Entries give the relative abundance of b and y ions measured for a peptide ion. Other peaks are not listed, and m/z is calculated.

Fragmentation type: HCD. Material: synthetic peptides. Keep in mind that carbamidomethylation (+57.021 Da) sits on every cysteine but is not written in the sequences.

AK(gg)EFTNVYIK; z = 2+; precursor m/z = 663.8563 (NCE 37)
147.113   76 y1
260.197   51 y2
314.182   21 b2
423.260   89 y3
443.225   27 b3
522.329   22 y4
590.293   5 b4
628.338   7 y9++
636.372   18 y5
691.341   9 b5
737.419   39 y6
805.384   19 b6
884.488   64 y7
904.452   14 b7
1013.530   100 y8
1067.516   5 b8

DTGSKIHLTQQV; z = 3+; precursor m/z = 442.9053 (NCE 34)
118.086   100 y1
217.082   75 b2
246.145   3 y2
274.103   2 b3
361.135   8 b4
363.201   3 y6++
370.190   57 b7++
374.203   3 y3
419.743   12 y7++
426.732   31 b8++
477.256   54 b9++
541.285   45 b10++
602.314   12 b6
605.315   6 b11++
606.341   5 y11++
739.373   34 b7
852.457   13 b8
953.505   9 b9

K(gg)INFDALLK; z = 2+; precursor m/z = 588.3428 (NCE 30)
147.113   22 y1
260.197   16 y2
356.229   17 b2
373.281   5 y3
444.318   15 y4
470.272   7 b3
559.345   8 y5
617.341   2 b4
706.413   15 y6
732.367   4 b5
803.405   13 b6
820.456   100 y7
916.489   16 b7
933.540   21 y8
1029.573   8 b8

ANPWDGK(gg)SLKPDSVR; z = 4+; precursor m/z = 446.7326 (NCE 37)
175.119   17 y1
186.087   17 b2
274.187   2 y2
283.140   2 b3
287.153   9 y5++
351.201   6 y6++
361.219   33 y3
451.259   9 y8++
476.246   10 y4
533.614   2 y13+++
572.328   7 y9++
573.299   100 y5
600.838   8 y10++
658.352   9 y11++
701.394   22 y6
751.392   8 y12++
814.478   11 y7
901.510   25 y8
1143.648   2 y9
1200.670   2 y10
1315.696   1 y11

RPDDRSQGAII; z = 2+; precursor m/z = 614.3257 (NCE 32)
132.102   13 y1
245.186   22 y2
254.161   32 b2
320.662   10 b5++
364.178   10 b6++
369.188   82 b3
428.207   16 b7++
456.718   15 b8++
484.215   71 b4
492.236   75 b9++
548.778   72 b10++
640.316   6 b5
744.436   67 y7
859.463   100 y8
912.428   3 b8
974.490   30 y9
983.465   4 b9
1071.543   65 y10

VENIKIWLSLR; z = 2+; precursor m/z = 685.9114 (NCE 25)
175.119   34 y1
229.118   31 b2
288.203   7 y2
343.161   79 b3
375.235   27 y3
456.245   46 b4
458.292   7 y7++
488.319   17 y4
571.856   83 y9++
584.340   11 b5
636.377   23 y10++
674.398   92 y5
697.424   45 b6
787.482   100 y6
915.577   99 y7
996.588   12 b8
1028.661   10 y8
1142.704   16 y9

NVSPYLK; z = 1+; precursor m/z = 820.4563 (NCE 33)
147.113   6 y1
214.119   26 b2
260.197   29 y2
301.151   13 b3
398.203   7 b4
423.260   12 y3
520.313   100 y4
561.267   7 b5
607.345   39 y5
674.351   5 b6
706.413   4 y6

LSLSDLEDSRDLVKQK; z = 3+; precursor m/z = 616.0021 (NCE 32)
147.113   20 y1
201.123   56 b2
275.171   18 y2
401.239   4 b4
403.266   14 y3
487.293   13 y8++
502.335   2 y4
544.807   6 y9++
609.328   8 y10++
665.870   29 y11++
723.383   34 y12++
730.446   2 y6
758.393   15 b7
766.899   100 y13++
823.441   84 y14++
850.447   4 b15++
866.957   96 y15++
973.579   7 y8
1088.606   4 y9
1116.553   2 b10
1217.648   4 y10

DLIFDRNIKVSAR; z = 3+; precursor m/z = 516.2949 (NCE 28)
175.119   2 y1
229.118   32 b2
280.679   4 y5++
333.188   7 y3
337.221   2 y6++
342.202   8 b3
432.257   22 y4
472.293   23 y8++
529.807   15 y9++
560.352   11 y5
603.341   100 y10++
607.848   3 b10++
651.364   8 b11++
659.883   86 y11++
874.442   4 b7
987.526   4 b8

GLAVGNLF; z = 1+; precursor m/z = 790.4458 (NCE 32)
166.086   10 y1
171.113   36 b2
242.150   100 b3
279.170   33 y2
341.218   7 b4
393.213   10 y3
450.235   7 y4
512.283   7 b6
549.303   10 y5
625.367   18 b7

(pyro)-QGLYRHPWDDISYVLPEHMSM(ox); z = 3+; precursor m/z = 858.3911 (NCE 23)
166.053   4 y1
253.085   10 y2
384.126   8 y3
511.254   13 b8++
521.185   10 y4
568.767   22 b9++
626.281   77 b10++
682.823   53 b11++
726.339   46 b12++
738.368   20 b6
747.280   99 y6
807.870   52 b13++
857.405   100 b14++
860.364   56 y7
913.947   72 b15++
918.403   14 y15++
959.432   29 y8
1026.994   10 b17++
1095.524   13 b18++
1122.496   19 y9
1136.527   6 b9
1209.528   34 y10
1322.612   7 y11
1437.639   6 y12

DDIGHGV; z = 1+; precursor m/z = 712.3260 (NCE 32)
231.061   4 b2
312.167   100 y3
344.145   3 b3
369.188   52 y4
401.167   5 b4
482.272   47 y5
538.226   62 b5
595.247   38 b6
597.299   8 y6